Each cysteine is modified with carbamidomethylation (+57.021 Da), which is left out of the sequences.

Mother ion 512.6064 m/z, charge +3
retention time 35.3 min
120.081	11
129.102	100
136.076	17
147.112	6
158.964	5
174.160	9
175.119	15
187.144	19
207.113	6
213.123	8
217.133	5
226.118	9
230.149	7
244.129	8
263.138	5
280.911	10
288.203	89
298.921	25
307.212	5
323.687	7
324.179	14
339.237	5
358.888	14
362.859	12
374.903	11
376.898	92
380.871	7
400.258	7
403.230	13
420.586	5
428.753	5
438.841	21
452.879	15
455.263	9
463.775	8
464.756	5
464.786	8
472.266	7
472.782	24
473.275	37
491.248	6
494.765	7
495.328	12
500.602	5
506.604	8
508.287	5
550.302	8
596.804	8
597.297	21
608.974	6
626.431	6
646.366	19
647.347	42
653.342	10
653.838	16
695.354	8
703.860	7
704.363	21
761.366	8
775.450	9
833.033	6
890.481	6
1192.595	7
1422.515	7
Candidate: KTISSEDKPFN(+0.98)LR, probability 99%
Molecular formula: C67H110N18O23
Bond coverage: 10 of 12
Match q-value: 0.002
Order not shown by the fragments: S4-E6
Annotated peaks: Imm-F 120.08, y1+ 175.12, b2-NH3+ 213.12, b2+ 230.15, y2+ 288.20, y5++ 324.18, y3+ 403.23, precursor-H2O+++ 506.60, y4+ 550.30, y10++ 597.30, y5+ 647.35, y11++ 653.84, y12-H2O++ 695.35, y12++ 704.36, b7+ 761.37, y6+ 775.45, y7+ 890.48

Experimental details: The enzyme used for digestion was trypsin. Mass spectrometer used: Q Exactive HF.